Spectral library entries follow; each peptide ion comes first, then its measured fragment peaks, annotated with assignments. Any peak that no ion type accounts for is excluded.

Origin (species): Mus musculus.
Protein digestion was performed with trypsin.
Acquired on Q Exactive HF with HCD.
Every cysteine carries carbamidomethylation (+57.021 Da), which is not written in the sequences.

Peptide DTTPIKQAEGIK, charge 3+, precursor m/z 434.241
101.071	7.7 Imm-Q
129.102	97.0 y1-H2O
130.086	39.5 y1-NH3
143.118	5.9 int GI-CO
147.113	52.4 y1
171.113	15.5 int GI
181.097	5.7 int TP-H2O
183.149	77.7 int PI-CO
189.087	64.0 a2
199.071	47.4 b2-H2O
199.107	10.6 int TP
211.144	24.2 int PI
217.082	22.9 b2
242.186	6.8 y2-H2O
300.119	31.0 b3-H2O
317.219	23.9 y3
328.533	21.7 y9^3+
339.240	8.6 int PIK
378.717	6.2 y7-NH3^2+
387.229	21.0 y7^2+
428.247	9.7 y4-H2O
443.769	19.5 y8^2+
446.262	16.4 y4
483.785	7.6 y9-NH3^2+
492.297	100.0 y9^2+
517.296	28.5 y5
533.816	8.7 y10-H2O^2+
538.334	5.7 int PIKQA
542.823	39.7 y10^2+
627.349	21.5 y6-H2O
628.330	20.9 y6-NH3
645.356	42.4 y6
755.435	6.0 y7-H2O
773.451	92.8 y7
886.537	25.6 y8
Match confidence: 99%

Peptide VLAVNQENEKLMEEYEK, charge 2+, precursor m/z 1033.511
147.113	21.9 y1
185.128	7.1 int LA
185.165	37.6 a2
213.160	78.6 b2
243.109	8.6 int NQ
258.145	20.0 y2-H2O
276.156	17.2 y2
284.197	100.0 b3
285.155	12.7 int AVN
355.269	20.7 a4
383.265	9.2 b4
439.219	30.6 y3
568.260	20.0 y4
697.301	18.6 y5
828.342	32.0 y6
842.382	20.9 y13^2+
891.910	20.4 y14^2+
927.440	29.8 y15^2+
941.428	26.2 y7
997.490	7.5 b9
1024.986	15.6 p-NH3^2+
1069.517	18.1 y8
1198.547	9.7 y9
1238.667	18.3 b11
1295.565	10.8 y10-NH3
1312.611	32.0 y10
1369.693	7.3 b12
1424.629	11.2 y11-NH3
1441.631	26.1 y11
1552.674	16.2 y12-NH3
1569.681	15.2 y12
1665.743	9.2 y13-H2O
1666.716	19.4 y13-NH3
1683.750	53.0 y13
1853.857	10.8 y15
Match confidence: 99%